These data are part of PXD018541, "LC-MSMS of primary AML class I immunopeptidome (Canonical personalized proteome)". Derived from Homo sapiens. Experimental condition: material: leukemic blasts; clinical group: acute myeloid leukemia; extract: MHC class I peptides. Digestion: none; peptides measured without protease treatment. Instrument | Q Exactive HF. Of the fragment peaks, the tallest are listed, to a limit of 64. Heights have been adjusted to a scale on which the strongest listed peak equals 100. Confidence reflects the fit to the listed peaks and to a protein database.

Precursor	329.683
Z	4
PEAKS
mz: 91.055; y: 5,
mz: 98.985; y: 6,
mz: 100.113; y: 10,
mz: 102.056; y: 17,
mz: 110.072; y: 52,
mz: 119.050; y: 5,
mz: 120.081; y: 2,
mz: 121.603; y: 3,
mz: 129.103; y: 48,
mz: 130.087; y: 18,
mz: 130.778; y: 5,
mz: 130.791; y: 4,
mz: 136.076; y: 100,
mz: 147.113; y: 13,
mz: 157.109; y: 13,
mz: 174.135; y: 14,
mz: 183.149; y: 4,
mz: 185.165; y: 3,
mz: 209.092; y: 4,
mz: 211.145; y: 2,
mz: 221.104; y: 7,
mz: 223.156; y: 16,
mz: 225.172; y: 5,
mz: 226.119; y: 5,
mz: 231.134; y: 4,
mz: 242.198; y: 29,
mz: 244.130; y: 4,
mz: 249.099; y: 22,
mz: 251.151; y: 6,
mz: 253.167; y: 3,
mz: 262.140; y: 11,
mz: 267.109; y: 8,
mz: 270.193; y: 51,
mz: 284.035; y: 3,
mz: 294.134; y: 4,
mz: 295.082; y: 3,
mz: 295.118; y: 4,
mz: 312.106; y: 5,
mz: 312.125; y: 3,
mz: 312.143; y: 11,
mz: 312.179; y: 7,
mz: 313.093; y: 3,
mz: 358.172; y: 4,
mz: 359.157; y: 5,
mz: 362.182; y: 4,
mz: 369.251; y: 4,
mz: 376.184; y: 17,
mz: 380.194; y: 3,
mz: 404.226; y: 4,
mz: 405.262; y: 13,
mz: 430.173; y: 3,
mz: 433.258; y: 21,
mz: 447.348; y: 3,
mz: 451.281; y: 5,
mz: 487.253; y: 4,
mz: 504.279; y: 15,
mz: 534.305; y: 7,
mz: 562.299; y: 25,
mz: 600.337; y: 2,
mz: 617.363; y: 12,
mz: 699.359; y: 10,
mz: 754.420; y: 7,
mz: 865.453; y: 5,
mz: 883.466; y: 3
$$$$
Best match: RLYEHIKNDK
Estimated confidence: 0.99
Formula: C58H94N18O17
Intensity explained: 78%
Taxon: Homo sapiens
Observed mass: 1314.703 Da
Residues whose order the peaks leave open: R1-L2
Fragment ions:
immonium E: 102.056
immonium H: 110.072
y1-H2O: 129.103
y1-NH3: 130.087
immonium Y: 136.076
y1: 147.113
internal HI-CO: 223.156
a2: 242.198
y2-H2O: 244.130
internal EH-H2O: 249.099
internal HI: 251.151
b2-NH3: 253.167
y2: 262.140
internal EH: 267.109
b2: 270.193
y3-H2O: 358.172
y3-NH3: 359.157
internal EHI-H2O: 362.182
y3: 376.184
internal EHI: 380.194
a3: 405.262
internal YEH: 430.173
b3: 433.258
y4-NH3: 487.253
y4: 504.279
a4: 534.305
b4: 562.299
y5-NH3: 600.337
y5: 617.363
b5: 699.359
y6: 754.420
y7-H2O: 865.453
y7: 883.466